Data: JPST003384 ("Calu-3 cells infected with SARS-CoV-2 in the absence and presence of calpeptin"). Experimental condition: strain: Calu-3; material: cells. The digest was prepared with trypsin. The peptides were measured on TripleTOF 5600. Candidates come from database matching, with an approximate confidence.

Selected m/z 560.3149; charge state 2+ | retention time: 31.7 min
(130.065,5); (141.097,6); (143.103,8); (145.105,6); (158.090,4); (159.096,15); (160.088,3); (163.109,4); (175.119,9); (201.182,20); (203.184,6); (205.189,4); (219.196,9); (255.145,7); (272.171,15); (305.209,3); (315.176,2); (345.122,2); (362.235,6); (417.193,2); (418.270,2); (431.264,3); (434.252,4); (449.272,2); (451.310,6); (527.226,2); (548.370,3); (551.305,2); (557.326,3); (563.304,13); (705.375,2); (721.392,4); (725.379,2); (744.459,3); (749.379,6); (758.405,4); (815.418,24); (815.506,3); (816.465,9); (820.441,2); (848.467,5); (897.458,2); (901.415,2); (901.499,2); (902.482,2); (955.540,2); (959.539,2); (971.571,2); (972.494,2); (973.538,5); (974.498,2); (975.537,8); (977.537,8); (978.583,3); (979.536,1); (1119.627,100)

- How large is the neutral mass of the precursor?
  Neutral mass = 2 × (m/z − 1.00728) = 1118.615 Da.

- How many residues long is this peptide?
  7 residues.

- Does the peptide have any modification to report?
  Yes, report an iTRAQ 8-plex tag on the N-terminus.

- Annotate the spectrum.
  1119.63 p
272.17 y2
563.30 b3
175.12 y1
255.15 y2-NH3
749.38 b4
362.24 b1
848.47 b5
158.09 y1-NH3
758.41 y6
721.39 a4
431.26 b2-H2O
557.33 y4
449.27 b2
551.31 p-H2O^2

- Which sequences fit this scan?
  (+304.21)-GSNWVPR - 99%

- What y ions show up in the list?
  y1, y2, y4 and y6.

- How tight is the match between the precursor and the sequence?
  The error is +1.2 ppm relative to the theoretical m/z of 560.3142.